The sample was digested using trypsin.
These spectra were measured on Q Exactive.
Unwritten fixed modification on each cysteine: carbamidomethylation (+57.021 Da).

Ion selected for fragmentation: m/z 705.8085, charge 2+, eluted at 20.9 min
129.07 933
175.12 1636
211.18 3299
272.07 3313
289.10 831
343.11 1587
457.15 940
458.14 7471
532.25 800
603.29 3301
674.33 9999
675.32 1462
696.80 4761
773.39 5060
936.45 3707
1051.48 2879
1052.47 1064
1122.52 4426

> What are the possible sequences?
QCADYVAANQDR (confidence 99%)

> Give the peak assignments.
674.33 y6+; 458.14 b4-NH3+; 773.39 y7+; 696.80 precursor-H2O++; 1122.52 y10+; 272.07 b2-NH3+; 603.29 y5+; 1051.48 y9+; 175.12 y1+; 343.11 b3-NH3+; 457.15 b4-H2O+; 289.10 b2+; 532.25 y4+

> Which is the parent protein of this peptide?
SIS domain protein (BruAb2_0518, Q578J7), residues 34 to 45.

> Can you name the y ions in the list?
y1, y4, y5, y6, y7, y9 and y10.

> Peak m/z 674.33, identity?
At m/z 674.33: y6+, corresponding to the last 6 residues (AANQDR), charge 1+.